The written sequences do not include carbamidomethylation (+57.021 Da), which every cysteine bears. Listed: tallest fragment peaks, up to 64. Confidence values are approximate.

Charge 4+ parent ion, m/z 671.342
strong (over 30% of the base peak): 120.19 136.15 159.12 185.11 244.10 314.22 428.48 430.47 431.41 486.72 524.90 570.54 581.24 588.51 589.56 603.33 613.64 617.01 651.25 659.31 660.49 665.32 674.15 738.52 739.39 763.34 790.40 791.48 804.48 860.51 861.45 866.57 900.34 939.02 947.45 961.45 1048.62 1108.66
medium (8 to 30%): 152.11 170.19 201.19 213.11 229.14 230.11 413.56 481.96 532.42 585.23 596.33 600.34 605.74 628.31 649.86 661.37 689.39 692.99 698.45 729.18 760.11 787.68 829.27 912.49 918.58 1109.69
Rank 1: WAIHPSQIDLANEVFTPSEAEVTK (90%)
Mods: none
Matched intensity: 29%
Backbone bonds with an ion: 9 of 23
Protein: CoA ester lyase (mclA, P71503)
Protein positions: 254-277
Protein's organism: Methylorubrum extorquens
Assignments: 120.19 -> imm F | 159.12 -> imm W | 524.90 -> b9 2+ | 581.24 -> b10 2+ | 617.01 -> b11 2+ | 674.15 -> b12 2+ | 738.52 -> b13 2+ | 763.34 -> y7 | 860.51 -> y8 | 961.45 -> y9 | 1048.62 -> b9 | 1108.66 -> y10 | 1109.69 -> y10 isotope

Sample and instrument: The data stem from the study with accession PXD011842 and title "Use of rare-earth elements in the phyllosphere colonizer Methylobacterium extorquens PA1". The sample was obtained from Methylorubrum extorquens PA1. The sample: strain: PA1; material: bacterial cells. Peptides were produced with trypsin as the protease. Recorded with HCD fragmentation (instrument: Orbitrap Fusion). Fragment tolerance: 0.5 m/z.